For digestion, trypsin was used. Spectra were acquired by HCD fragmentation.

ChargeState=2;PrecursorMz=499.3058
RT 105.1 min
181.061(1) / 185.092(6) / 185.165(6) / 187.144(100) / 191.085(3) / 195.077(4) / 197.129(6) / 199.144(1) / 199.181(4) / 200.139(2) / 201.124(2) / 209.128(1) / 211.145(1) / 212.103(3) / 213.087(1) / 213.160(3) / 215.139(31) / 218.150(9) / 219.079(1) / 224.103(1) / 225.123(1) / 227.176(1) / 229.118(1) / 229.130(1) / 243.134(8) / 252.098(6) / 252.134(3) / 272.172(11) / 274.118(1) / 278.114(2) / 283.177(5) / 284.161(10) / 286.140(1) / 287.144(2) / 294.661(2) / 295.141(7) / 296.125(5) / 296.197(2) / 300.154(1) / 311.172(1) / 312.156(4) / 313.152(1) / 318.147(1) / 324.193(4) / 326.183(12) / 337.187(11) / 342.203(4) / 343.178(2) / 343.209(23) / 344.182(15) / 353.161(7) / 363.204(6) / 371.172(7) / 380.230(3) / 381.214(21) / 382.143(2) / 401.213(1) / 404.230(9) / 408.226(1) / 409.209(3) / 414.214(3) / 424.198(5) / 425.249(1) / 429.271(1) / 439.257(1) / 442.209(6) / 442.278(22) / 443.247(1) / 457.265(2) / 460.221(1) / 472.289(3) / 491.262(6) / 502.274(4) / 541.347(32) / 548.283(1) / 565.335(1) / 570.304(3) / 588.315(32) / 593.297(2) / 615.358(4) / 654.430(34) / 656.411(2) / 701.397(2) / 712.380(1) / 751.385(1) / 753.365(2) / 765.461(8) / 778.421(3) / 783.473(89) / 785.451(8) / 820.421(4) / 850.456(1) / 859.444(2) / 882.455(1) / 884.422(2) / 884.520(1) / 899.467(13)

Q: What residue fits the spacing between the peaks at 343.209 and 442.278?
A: gap=99.069; residue=valine (V); residue mass=99.068

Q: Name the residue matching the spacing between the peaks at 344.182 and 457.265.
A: The residue matching the gap of 113.083 is leucine or isoleucine (L/I), residue mass 113.084.

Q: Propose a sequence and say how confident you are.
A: {"TIELVVPAR": "99%"}

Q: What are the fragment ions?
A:
mz,ion
185.165,internal LV-CO
187.144,a2
197.129,b2-H2O
199.144,internal VV
213.160,internal LV
215.139,b2
225.123,internal IE-H2O
229.130,y2-NH3
243.134,internal IE
296.197,internal VVP
324.193,internal ELV-H2O
326.183,y3-NH3
342.203,internal ELV
343.209,y3
344.182,b3
425.249,y4-NH3
429.271,a4
439.257,b4-H2O
442.278,y4
457.265,b4
541.347,y5
654.430,y6
765.461,y7-H2O
783.473,y7